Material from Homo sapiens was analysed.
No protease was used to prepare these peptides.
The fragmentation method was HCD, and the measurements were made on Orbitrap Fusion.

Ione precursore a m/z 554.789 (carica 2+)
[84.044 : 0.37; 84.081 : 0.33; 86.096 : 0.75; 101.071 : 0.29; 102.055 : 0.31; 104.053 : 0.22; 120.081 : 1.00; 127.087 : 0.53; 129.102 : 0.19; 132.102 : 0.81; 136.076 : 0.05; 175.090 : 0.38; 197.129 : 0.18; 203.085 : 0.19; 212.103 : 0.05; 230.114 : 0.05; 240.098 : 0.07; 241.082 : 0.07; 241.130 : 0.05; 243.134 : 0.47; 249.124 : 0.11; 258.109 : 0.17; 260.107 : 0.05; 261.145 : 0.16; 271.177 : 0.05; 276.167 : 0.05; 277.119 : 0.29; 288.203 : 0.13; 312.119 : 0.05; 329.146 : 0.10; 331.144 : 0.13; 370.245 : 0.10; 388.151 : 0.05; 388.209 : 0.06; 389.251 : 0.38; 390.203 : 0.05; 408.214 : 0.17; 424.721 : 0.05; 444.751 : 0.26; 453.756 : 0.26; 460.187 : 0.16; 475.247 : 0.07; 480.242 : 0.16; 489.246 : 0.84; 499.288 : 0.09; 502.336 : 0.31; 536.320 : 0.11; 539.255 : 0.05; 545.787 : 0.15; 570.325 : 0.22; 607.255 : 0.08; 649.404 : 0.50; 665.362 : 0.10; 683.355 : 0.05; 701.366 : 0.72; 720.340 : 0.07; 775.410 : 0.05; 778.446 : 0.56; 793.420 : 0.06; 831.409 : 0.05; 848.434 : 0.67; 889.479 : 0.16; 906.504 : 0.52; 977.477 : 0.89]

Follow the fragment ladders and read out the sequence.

The precursor, m/z 554.789 with charge state 2+, has neutral mass 1107.563 Da.

y ions, from the C-terminus, starting at water plus a proton (19.018):
y1 132.102: +113.084 = L/I
y2 261.145: +129.043 = E
y3 408.214: +147.069 = F
y4 539.255: +131.041 = M
From: last y ion; to: whole peptide (MH+); difference: 569.32 = unidentified residues

Beginning at a proton (1.007), read the b ions from the N-terminus:
b 370.245: +369.238 = unidentified residues
b 499.288: +129.043 = E
b 570.325: +71.037 = A
b 701.366: +131.041 = M
b 848.434: +147.068 = F
b 977.477: +129.043 = E
From the end of the b ladder to the whole peptide (MH+, less water): 113.08 = L/I

Sequence with mass gaps: <gap 369.238>EAMFEL. Read L as L or I.

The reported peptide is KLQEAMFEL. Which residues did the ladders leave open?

- KLQ: calculated 369.238, observed 369.238
Total: 1107.563 Da calculated, 1107.563 Da from the precursor.

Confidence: 99%
Fragment matches:
84.04,Imm-E-H2O
84.08,Imm-K-NH3
86.10,Imm-L/I
101.07,Imm-Q
102.06,Imm-E
104.05,Imm-M
120.08,Imm-F
132.10,y1
230.11,int QE-CO
240.10,int QE-H2O
243.13,y2-H2O
249.12,int FE-CO
258.11,int QE
261.15,y2
277.12,int FE
329.15,int QEA
370.25,b3
390.20,y3-H2O
408.21,y3
424.72,b7²⁺
489.25,b8²⁺
499.29,b4
539.26,y4
545.79,precursor-H2O²⁺
570.33,b5
683.36,b6-H2O
701.37,b6
831.41,b7-NH3
848.43,b7
977.48,b8
Looks chimeric with: AMQEFLTRL [z=2] - b2 203.09, y2 288.20, b3 331.14, y3 389.25, b4 460.19, y4 502.34, b5 607.26, y5 649.40, b6 720.34, y6 778.45, y7 906.50